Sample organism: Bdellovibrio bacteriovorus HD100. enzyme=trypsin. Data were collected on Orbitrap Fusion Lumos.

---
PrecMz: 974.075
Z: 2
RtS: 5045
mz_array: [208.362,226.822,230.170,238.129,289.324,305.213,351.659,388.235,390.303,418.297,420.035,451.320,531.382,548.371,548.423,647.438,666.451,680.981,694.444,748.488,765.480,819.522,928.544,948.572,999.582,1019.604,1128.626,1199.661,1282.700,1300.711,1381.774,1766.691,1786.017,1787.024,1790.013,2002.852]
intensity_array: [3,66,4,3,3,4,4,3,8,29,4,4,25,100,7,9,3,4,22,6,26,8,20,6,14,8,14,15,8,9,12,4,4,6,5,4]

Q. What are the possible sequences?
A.
- (tmtpro)-LLYAYAEATVPK(tmtpro) (prob. 0.99)

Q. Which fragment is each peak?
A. y2 = 548.371; b1 = 418.297; b4 = 765.480; b2 = 531.382; b3 = 694.444; b5 = 928.544; b8 = 1199.661; b7 = 1128.626; b6 = 999.582; b10-H2O = 1381.774; b9 = 1300.711; y3 = 647.438; b9-H2O = 1282.700; y5 = 819.522; a1 = 390.303; y7 = 1019.604; y4 = 748.488; y6 = 948.572; y1 = 451.320; tag ion = 305.213; a3 = 666.451

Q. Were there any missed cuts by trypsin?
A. Missed cleavages: none.